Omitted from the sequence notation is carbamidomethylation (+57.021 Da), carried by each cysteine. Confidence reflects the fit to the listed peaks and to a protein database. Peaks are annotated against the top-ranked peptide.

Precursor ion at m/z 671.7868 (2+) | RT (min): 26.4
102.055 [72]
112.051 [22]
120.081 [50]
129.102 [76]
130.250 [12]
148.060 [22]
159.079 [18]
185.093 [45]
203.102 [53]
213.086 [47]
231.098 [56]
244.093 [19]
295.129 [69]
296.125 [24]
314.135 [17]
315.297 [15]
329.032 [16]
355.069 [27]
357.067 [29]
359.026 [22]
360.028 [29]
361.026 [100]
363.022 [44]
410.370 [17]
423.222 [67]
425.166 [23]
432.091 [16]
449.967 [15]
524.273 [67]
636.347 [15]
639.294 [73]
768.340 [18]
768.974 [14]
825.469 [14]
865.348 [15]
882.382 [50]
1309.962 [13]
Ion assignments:
148.06: y1 +E
295.13: y2 +F
423.22: y3 +K
524.27: y4 +T
639.29: y5 +N(deam)
768.34: y6 +E
882.38: y7 +N
231.10: b2 +ET
213.09: b2-H2O
314.14: b3-H2O
102.06: a1
203.10: a2
244.09: EN internal
120.08: immonium F
Assignment: ETTENEN(deam)TKFE - secure
Mods: deamidation on N7; Formula: C55H83N13O26; Precursor error: +1.4 ppm; Intensity explained: 52%; Species: Homo sapiens; Precursor neutral mass: 1341.559 Da

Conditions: Material from Homo sapiens was analysed. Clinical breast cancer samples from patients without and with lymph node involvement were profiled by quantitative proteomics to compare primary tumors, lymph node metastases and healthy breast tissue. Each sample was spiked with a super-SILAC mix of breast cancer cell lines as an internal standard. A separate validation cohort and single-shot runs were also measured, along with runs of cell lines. Fragmentation was done with HCD.